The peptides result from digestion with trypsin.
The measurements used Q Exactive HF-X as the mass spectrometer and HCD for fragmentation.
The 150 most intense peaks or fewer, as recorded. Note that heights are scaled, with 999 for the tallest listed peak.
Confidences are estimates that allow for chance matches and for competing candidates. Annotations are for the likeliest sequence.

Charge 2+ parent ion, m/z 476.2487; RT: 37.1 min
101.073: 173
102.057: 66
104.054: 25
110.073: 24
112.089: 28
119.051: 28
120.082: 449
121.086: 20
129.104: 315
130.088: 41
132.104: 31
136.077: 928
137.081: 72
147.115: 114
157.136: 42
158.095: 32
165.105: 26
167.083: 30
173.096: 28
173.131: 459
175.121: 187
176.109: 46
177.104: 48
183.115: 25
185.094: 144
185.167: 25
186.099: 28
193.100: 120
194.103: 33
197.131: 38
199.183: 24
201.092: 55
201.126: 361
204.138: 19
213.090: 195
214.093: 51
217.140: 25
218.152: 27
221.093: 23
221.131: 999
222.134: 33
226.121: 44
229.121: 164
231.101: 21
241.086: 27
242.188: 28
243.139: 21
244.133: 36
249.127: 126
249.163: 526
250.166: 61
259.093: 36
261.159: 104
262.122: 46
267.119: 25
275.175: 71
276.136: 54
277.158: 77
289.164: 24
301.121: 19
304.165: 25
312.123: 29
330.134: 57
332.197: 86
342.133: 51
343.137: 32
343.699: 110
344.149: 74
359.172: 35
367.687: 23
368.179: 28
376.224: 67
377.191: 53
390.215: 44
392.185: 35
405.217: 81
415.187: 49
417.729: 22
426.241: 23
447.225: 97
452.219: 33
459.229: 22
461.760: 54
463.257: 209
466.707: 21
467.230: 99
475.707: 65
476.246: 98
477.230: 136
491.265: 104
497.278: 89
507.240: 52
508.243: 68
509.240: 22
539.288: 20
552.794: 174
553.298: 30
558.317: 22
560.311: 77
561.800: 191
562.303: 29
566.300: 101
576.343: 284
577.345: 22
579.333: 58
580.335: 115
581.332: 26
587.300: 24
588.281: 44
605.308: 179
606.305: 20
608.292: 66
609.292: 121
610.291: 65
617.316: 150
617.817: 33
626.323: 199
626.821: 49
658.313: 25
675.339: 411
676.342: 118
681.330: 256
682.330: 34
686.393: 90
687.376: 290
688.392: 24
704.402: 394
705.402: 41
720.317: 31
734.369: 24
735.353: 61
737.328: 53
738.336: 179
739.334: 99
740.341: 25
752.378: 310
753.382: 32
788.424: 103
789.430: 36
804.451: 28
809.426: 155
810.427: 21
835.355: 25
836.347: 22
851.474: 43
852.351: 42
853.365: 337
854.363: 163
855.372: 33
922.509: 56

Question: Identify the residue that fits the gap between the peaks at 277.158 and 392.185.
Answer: The spacing comes out at 115.027. That corresponds to aspartate (D), residue mass 115.027.

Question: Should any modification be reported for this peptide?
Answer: Negative.

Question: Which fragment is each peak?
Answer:
129.104	y1-H2O
130.088	y1-NH3
136.077	Imm-Y
137.081	Imm-Y M+1
147.115	y1
244.133	y2-NH3
249.163	a2
250.166	a2 M+1
261.159	y2
277.158	b2
332.197	y3
344.149	int. DID
392.185	b3
415.187	int. DIDA
447.225	y4
476.246	precursor++
560.311	y5
658.313	y6-NH3
675.339	y6
676.342	y6 M+1
788.424	y7
789.430	y7 M+1

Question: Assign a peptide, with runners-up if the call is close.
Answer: YLDIDANK (prob. 0.99)
Further peaks fit a co-eluting peptide: TFQLSTGAK (2+), giving y2 218.152, b2 249.127, y3 275.175, y4 376.224, y5 463.257, y6 576.343, y7 704.402, y8 851.474